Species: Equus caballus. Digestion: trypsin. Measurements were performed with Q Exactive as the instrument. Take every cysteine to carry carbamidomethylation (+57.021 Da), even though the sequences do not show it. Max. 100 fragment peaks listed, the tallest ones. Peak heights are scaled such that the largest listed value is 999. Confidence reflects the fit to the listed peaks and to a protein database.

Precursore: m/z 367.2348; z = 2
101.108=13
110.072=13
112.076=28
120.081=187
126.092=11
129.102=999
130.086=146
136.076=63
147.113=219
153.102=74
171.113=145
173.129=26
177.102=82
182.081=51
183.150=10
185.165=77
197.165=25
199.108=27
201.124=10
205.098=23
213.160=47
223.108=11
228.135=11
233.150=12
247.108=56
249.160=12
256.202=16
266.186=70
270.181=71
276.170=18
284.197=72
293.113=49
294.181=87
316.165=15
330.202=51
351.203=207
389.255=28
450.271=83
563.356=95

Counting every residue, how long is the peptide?
7 residues.

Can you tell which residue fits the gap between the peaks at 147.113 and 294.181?
The match is phenylalanine (F): gap 147.068, residue mass 147.068.

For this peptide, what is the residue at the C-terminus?
Lysine, i.e. K.

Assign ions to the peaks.
147.113 y1 | 294.181 y2 | 351.203 y3 | 563.356 y5 | 171.113 b2 | 270.181 b3 | 129.102 y1-H2O | 130.086 y1-NH3 | 276.170 y2-H2O | 153.102 b2-H2O | 284.197 int AVI | 101.108 imm. K | 120.081 imm. F

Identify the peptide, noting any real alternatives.
VAVIGFK, probability 0.98

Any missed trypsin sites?
Missed cleavages: none.

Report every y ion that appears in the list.
y1, y2, y3 and y5.

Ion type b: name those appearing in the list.
b2 and b3.

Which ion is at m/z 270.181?
The ion b3 accounts for m/z 270.181: the first 3 residues (VAV), charge 1+.